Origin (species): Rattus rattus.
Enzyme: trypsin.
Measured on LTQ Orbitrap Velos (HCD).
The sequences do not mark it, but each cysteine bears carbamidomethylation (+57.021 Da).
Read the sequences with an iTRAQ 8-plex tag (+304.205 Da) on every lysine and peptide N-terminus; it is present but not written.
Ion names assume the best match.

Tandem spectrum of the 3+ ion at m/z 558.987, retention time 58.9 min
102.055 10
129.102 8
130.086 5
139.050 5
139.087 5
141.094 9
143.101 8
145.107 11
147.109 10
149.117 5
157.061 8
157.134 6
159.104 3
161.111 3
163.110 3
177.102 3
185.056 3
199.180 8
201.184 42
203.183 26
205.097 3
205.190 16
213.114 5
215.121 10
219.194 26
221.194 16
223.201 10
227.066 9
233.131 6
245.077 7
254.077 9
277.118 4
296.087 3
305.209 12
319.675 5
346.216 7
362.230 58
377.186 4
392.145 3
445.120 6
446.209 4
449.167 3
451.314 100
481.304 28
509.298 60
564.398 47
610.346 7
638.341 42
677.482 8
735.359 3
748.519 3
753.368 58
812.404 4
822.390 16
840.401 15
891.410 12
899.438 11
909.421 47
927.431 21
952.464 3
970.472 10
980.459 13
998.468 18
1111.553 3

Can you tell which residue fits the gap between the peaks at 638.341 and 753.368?
Measured gap 115.027 versus residue mass 115.027: a match to aspartate (D).

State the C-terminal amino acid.
The residue is lysine (K).

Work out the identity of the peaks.
y1+ 451.314 | y2+ 564.398 | y3+ 677.482 | y4+ 748.519 | b1+ 362.230 | b2+ 509.298 | b3+ 638.341 | b4+ 753.368 | b5+ 840.401 | b6+ 927.431 | b7+ 998.468 | b8+ 1111.553 | b4-H2O+ 735.359 | b5-H2O+ 822.390 | b6-H2O+ 909.421 | b7-H2O+ 980.459 | a2+ 481.304 | a3+ 610.346 | a5+ 812.404 | a6+ 899.438 | a7+ 970.472 | internal-ED-H2O 227.066 | internal-ED 245.077 | internal-FE 277.118 | internal-FED 392.145 | immonium E 102.055 | intact tag 305.209

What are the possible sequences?
GFEDSSALLK [0.99]